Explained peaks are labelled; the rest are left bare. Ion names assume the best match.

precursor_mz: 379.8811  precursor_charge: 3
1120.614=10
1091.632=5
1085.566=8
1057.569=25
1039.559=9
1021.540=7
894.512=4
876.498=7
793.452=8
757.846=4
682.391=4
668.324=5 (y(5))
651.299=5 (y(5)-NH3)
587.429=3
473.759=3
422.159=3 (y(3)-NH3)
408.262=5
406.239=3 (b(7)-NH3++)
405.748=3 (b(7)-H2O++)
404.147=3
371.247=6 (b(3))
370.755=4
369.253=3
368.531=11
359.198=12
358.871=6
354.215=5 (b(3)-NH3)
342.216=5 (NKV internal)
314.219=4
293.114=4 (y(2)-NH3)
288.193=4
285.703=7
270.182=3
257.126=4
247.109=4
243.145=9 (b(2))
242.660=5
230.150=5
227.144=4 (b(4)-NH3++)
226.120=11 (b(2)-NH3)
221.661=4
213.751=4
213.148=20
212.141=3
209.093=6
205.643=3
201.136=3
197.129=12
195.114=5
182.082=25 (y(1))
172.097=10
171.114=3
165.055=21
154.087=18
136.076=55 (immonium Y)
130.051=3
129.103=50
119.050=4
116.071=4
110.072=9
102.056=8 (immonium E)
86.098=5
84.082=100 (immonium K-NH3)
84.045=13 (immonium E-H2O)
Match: KNKVTKEQY (99%)
Chemical formula: C50H84N14O16 | Calculated mass: 1136.6190 Da | Cleavages seen: 4 of 8 | Neutral mass: 1136.621 Da | Stretches of unproven order: K1-N2, T5-Q8

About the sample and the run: Species sampled: Homo sapiens. Recorded for this sample: extract: MHC class I immunoprecipitated peptides. Keep in mind that nobody digested this sample with a protease before measuring it. The mass spectrometer used for acquisition was orbitrap.